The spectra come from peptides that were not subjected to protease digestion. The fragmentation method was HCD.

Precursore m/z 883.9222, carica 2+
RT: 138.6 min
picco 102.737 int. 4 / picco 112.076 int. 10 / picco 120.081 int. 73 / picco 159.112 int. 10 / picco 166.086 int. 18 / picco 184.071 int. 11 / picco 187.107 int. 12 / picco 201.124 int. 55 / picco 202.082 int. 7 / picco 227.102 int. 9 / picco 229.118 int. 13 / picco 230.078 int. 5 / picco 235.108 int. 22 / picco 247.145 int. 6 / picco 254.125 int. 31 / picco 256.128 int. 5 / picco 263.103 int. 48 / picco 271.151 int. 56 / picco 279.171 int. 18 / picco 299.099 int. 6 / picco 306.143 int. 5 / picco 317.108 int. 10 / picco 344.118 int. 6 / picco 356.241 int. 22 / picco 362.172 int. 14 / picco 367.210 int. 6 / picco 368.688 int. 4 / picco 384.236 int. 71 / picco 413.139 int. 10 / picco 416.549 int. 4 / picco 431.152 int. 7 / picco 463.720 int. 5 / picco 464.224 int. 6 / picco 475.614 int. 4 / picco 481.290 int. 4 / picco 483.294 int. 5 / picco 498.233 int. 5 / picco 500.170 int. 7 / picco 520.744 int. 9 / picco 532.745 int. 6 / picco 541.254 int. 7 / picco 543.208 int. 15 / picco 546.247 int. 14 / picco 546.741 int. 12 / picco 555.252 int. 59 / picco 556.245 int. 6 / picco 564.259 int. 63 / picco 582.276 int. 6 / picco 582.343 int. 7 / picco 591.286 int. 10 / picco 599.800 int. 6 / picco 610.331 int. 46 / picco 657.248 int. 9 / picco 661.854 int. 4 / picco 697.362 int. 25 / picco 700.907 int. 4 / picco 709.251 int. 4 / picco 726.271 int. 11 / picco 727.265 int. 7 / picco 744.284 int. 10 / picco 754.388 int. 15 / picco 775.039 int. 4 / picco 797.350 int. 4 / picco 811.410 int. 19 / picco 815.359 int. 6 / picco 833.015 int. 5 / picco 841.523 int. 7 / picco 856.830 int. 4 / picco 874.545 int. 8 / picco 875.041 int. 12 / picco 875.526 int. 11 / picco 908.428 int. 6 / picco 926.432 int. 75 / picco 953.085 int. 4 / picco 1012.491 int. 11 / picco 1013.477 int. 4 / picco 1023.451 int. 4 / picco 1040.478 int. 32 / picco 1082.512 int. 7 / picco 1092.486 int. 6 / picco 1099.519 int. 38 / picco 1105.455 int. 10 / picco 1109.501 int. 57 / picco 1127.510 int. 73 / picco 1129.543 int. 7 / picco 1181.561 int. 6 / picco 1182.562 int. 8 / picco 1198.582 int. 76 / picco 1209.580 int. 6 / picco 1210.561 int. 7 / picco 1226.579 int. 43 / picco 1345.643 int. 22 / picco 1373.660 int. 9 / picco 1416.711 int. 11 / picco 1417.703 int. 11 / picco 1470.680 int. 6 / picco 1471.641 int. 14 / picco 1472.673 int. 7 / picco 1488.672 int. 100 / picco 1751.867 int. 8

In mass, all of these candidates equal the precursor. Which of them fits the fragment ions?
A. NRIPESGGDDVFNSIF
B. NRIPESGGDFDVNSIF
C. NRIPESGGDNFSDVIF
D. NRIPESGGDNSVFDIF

Option D. Ion types: b and y; matched: 13 for A, 13 for B, 15 for C and 18 for D.

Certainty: firm, 99%
Identified fragments: 120.081 -> imm F | 159.112 -> int SV-CO | 166.086 -> y1 | 184.071 -> int NS-H2O | 187.107 -> int SV | 201.124 -> int DI-CO | 202.082 -> int NS | 227.102 -> int PE | 229.118 -> int DI | 230.078 -> int DN | 235.108 -> int FD-CO | 247.145 -> int VF | 254.125 -> b2-NH3 | 263.103 -> int FD | 271.151 -> b2 | 279.171 -> y2 | 299.099 -> int DNS-H2O | 317.108 -> int DNS | 344.118 -> int GGDN | 356.241 -> a3 | 362.172 -> int VFD | 367.210 -> b3-NH3 | 384.236 -> b3 | 463.720 -> b9++ | 464.224 -> b9++ 13C | 481.290 -> b4 | 520.744 -> b10++ | 543.208 -> int PESGGD | 555.252 -> b11-H2O++ | 564.259 -> b11++ | 610.331 -> b5 | 697.362 -> b6 | 754.388 -> b7 | 811.410 -> b8 | 908.428 -> b9-H2O | 926.432 -> b9 | 1023.451 -> b10-NH3 | 1040.478 -> b10 | 1099.519 -> a11 | 1109.501 -> b11-H2O | 1127.510 -> b11 | 1198.582 -> a12 | 1226.579 -> b12 | 1345.643 -> a13 | 1373.660 -> b13 | 1471.641 -> b14-NH3 | 1488.672 -> b14